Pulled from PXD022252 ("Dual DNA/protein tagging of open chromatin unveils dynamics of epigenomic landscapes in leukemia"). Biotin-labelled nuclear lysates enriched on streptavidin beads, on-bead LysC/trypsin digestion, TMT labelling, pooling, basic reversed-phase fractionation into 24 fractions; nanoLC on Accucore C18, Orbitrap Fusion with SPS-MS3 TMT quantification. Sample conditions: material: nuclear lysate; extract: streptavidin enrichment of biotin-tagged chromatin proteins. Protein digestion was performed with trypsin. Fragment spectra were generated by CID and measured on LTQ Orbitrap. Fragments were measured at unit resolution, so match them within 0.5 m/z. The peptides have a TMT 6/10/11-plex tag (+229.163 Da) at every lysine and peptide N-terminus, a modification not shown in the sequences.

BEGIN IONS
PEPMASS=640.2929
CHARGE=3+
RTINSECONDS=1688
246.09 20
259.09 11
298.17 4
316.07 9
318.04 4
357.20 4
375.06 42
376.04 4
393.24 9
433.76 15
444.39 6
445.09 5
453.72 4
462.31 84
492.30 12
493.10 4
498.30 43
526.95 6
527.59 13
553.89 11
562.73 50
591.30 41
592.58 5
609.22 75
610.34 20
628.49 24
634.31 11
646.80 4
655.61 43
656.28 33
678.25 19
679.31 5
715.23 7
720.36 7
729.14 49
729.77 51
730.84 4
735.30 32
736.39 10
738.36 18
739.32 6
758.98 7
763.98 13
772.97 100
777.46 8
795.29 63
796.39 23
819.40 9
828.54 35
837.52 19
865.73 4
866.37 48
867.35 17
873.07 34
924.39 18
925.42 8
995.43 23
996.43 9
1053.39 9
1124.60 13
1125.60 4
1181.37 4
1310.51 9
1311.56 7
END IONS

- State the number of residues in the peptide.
  A total of 15 residues.

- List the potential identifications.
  {"YVGEGMEEGEFSEAR": "secure"}

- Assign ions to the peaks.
  y2+ 246.09, y3-H2O+ 357.20, y3+ 375.06, y3+ M+1 376.04, b1+ 393.24, b6++ 433.76, y4-NH3+ 445.09, y8-H2O++ 453.72, y4+ 462.31, b2+ 492.30, b7++ 498.30, y9++ 527.59, b8-H2O++ 553.89, b8++ 562.73, b9++ 591.30, y10++ 592.58, y5+ 609.22, y5+ M+1 610.34, precursor-H2O+++ 634.31, b10-H2O++ 646.80, b10++ 655.61, b4+ 678.25, b4+ M+1 679.31, b11++ 729.77, b5+ 735.30, b5+ M+1 736.39, y6+ 738.36, y6+ M+1 739.32, y14++ or b12-H2O++ 763.98, b12++ 772.97, y7+ 795.29, y7+ M+1 796.39, b13-H2O++ 828.54, b13++ 837.52, b6+ 866.37, b6+ M+1 867.35, b14++ 873.07, y8+ 924.39, y8+ M+1 925.42, b7+ 995.43, b7+ M+1 996.43, y9+ 1053.39, b8+ 1124.60, b8+ M+1 1125.60, b9+ 1181.37, b10+ 1310.51, b10+ M+1 1311.56

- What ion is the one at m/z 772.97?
  The peak at m/z 772.97 comes from b12++, that is, the first 12 residues (YVGEGMEEGEFS), charge 2+.

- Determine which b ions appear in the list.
  b1, b2, b4, b5, b6, b7, b8, b9, b10, b11, b12, b13 and b14.